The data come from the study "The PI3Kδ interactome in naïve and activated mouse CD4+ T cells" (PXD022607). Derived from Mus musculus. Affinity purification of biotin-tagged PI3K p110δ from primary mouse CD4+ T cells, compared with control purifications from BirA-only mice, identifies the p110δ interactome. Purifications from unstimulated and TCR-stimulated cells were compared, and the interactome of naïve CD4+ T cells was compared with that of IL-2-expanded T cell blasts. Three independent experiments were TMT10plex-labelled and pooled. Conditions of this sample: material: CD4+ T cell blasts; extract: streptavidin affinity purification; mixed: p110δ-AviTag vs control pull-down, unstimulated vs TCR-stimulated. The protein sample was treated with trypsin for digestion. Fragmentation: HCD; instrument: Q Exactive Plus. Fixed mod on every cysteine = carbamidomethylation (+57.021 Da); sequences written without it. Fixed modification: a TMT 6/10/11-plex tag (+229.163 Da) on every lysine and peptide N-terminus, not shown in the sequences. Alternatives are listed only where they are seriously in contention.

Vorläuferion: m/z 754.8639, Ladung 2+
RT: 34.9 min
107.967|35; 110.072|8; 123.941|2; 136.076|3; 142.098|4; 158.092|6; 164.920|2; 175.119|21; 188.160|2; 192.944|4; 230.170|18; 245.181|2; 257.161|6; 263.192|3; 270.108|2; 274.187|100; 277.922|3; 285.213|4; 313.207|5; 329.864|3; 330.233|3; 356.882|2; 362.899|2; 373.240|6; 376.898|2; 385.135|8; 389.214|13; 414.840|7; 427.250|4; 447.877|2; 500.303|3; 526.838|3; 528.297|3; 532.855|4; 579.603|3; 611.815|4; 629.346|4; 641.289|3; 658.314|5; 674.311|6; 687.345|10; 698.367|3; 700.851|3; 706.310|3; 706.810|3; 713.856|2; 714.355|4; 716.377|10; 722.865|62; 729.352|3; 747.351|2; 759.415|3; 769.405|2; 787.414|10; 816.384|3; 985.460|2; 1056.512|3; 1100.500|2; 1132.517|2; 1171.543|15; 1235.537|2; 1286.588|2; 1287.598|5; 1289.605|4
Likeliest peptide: M[Oxidation]NTTSAPGDDVR
Chance of being right: 0.99
Precursor error: -0.5 ppm | Explained intensity: 63% | Source protein: Dedicator of cytokinesis protein 2 (Dock2, Q8C3J5) | Residues: 1387-1398 | Measured neutral mass: 1507.713 Da | Order not fixed by the main ion series: N2-T4, P7-D9
Fragment annotation: 158.09 (y1-NH3); 175.12 (y1); 230.17 (tag ion); 257.16 (y2-NH3); 270.11 (int. PGD); 274.19 (y2); 385.14 (int. PGDD); 389.21 (y3); 427.25 (b2-CH4SO); 528.30 (b3-CH4SO); 629.35 (b4-CH4SO); 641.29 (y6-NH3); 658.31 (y6); 716.38 (b5-CH4SO); 722.87 (precursor-CH4SO 2+); 729.35 (y7); 787.41 (b6-CH4SO); 816.38 (y8); 1056.51 (b9-CH4SO); 1132.52 (y11); 1171.54 (b10-CH4SO); 1235.54 (b10)